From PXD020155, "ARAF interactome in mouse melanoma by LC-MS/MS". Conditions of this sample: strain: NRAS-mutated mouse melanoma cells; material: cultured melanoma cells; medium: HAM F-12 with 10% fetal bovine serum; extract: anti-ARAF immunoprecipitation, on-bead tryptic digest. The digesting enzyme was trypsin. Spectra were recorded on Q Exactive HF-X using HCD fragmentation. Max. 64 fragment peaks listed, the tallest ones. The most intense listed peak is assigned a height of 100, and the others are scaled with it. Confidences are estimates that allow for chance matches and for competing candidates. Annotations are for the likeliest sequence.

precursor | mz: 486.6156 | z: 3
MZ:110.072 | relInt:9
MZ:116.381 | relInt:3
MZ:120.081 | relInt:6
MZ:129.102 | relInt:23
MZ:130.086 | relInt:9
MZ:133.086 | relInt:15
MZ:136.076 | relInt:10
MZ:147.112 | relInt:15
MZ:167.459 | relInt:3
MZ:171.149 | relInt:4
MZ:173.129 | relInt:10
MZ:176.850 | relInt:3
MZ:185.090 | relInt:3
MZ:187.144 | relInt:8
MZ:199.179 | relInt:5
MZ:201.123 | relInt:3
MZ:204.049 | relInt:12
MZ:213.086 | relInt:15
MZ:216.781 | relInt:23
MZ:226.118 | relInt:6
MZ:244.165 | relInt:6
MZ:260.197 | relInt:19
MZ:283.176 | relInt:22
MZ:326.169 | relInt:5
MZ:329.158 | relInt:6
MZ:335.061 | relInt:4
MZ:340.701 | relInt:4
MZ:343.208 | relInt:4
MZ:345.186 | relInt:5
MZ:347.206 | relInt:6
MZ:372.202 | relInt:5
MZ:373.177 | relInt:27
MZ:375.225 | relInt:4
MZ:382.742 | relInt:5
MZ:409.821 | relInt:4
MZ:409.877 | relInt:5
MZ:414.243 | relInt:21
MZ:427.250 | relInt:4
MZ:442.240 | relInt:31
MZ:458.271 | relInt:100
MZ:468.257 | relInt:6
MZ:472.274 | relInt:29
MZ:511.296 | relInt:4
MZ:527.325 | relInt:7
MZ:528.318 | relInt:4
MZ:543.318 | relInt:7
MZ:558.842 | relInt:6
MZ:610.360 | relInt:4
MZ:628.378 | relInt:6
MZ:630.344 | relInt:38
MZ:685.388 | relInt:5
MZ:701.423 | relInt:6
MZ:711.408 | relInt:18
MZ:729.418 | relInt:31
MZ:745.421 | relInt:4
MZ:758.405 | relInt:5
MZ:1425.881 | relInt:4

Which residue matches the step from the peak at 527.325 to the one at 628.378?
Measured gap 101.053 versus residue mass 101.048: a match to threonine (T).

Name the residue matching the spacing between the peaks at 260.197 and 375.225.
That is a gap of 115.028, so it matches aspartate (D) (residue mass 115.027).

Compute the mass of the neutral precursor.
1456.825 Da, obtained as 3 × (m/z − 1.00728).

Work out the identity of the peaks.
y1 +K = 147.112, y2 +L = 260.197, y3 +D = 375.225, y4 +P = 472.274, y5 +A = 543.318, y6 +S = 630.344, b3 +VSR = 343.208, b5 +LA = 527.325, b6 +T = 628.378, b7 +T = 729.418, b9++ +VS = 458.271, y1-H2O = 129.102, y1-NH3 = 130.086, b6-H2O = 610.360, b7-H2O = 711.408, int. TV-CO = 173.129, int. PD-CO = 185.090, int. TV = 201.123, int. PD = 213.086, int. PDL = 326.169

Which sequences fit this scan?
VSRLATTVSAPDLK
Probability correct: 0.99